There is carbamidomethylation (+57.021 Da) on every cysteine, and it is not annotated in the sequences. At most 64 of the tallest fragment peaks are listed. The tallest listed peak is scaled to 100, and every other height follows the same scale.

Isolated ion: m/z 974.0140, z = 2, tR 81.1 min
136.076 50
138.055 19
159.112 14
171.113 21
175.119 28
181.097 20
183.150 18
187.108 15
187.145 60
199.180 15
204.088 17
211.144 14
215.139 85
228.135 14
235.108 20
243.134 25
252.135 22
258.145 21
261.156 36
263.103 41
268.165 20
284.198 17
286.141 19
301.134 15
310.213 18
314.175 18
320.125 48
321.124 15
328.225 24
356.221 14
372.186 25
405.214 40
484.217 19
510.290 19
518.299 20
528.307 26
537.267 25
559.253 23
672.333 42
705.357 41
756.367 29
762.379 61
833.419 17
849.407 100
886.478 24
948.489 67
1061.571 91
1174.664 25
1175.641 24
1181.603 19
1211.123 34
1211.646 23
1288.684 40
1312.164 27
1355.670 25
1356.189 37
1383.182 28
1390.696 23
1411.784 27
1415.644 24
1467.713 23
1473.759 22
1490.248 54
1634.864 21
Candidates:
1. TLLEAMNIIVSGPAFENK [probable, 90%]
Modifications: none
Formula: C87H143N21O27S
Explained intensity: 48%
Cleavages seen: 12 of 17
What each peak is: 159.112 [internal VS-CO], 187.108 [internal VS], 187.145 [a2], 215.139 [b2], 228.135 [internal NI], 243.134 [internal LE], 261.156 [y2], 310.213 [b3-H2O], 328.225 [b3], 356.221 [internal LLE], 372.186 [y3-H2O], 510.290 [b5-H2O], 528.307 [b5], 537.267 [y4], 559.253 [internal PAFEN], 705.357 [y6], 756.367 [b7-NH3], 762.379 [y7], 849.407 [y8], 886.478 [b8], 948.489 [y9], 1061.571 [y10], 1174.664 [y11], 1288.684 [y12], 1473.759 [y14-NH3]

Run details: Proteins were cut into peptides with trypsin. For these spectra the fragmentation method was HCD.